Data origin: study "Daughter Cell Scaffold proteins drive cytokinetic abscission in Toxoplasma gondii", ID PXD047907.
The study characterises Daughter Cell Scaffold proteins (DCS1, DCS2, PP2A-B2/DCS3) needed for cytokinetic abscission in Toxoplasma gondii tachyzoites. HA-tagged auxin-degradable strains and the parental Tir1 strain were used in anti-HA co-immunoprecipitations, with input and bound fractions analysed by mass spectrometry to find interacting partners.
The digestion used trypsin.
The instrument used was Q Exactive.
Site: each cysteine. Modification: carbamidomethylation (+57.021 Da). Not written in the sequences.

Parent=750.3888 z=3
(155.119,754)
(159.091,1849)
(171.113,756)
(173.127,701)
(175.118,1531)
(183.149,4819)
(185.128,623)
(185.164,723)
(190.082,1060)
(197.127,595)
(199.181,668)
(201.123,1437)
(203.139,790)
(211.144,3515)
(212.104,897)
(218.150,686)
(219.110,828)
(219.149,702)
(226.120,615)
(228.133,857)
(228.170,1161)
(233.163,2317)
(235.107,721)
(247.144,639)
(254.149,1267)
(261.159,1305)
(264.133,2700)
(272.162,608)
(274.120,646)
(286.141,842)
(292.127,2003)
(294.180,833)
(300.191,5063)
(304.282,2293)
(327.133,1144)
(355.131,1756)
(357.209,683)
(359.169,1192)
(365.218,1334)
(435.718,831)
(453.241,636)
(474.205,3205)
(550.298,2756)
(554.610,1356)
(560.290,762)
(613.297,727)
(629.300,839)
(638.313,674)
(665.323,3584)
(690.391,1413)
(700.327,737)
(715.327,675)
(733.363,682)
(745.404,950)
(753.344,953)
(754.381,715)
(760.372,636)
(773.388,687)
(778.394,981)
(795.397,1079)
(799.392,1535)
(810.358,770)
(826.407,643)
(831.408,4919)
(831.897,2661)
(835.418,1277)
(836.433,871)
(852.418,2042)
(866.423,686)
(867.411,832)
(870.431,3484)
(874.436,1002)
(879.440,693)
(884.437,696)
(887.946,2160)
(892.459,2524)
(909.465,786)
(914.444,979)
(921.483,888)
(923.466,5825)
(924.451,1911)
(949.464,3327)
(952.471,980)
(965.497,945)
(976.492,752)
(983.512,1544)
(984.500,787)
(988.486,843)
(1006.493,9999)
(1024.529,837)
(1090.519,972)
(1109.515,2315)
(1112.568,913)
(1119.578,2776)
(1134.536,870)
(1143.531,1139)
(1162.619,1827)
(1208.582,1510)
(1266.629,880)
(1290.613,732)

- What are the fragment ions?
  218.150 y(2) +AK | 365.218 y(3) +F | 247.144 y(4)(2+) +Q | 550.298 y(5) +G | 665.323 y(6) +N[+0.9840] | 835.418 y(8) +GL | 892.459 y(9) +G | 949.464 y(10) +G | 1006.493 y(11) +G | 1119.578 y(12) +I | 560.290 y(12)(2+) | 1266.629 y(13) +F | 171.113 b(2) +VA | 272.162 b(3) +T | 799.392 b(9) | 870.431 b(10) +A | 983.512 b(11) +L | 201.123 y(2)-NH3 | 254.149 b(3)-H2O | 852.418 b(10)-H2O | 965.497 b(11)-H2O | 1112.568 b(12)-H2O | 228.133 int. IGG | 286.141 int. VDA

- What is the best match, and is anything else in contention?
  VATVDAGANALFIGGGGLN[+0.9840]GQFAK [0.99]

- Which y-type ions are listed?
  y2, y3, y4, y5, y6, y8, y9, y10, y11, y12 and y13.

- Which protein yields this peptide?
  Mitochondrial association factor 1 form b0 (MAF1b0, A0A140H545), residues 199 to 222; the same sequence is also encoded elsewhere (other genes: 2).